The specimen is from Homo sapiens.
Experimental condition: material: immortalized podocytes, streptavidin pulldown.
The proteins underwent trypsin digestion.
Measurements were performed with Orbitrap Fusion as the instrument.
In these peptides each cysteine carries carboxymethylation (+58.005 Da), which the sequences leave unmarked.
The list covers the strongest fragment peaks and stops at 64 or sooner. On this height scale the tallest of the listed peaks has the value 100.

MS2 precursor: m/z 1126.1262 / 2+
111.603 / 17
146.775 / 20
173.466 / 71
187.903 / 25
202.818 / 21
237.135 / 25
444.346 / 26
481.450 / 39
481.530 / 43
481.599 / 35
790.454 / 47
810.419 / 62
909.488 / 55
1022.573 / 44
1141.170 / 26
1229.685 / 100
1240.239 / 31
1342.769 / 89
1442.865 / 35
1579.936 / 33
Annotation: 1229.685 [y12] | 1342.769 [y13] | 810.419 [b7] | 909.488 [b8] | 1022.573 [b9] | 237.135 [int(HV)]
Best hit: LCTLALHVLPNSSIGILATTR
Chance of being right: 60%
Precursor neutral mass: 2250.238 Da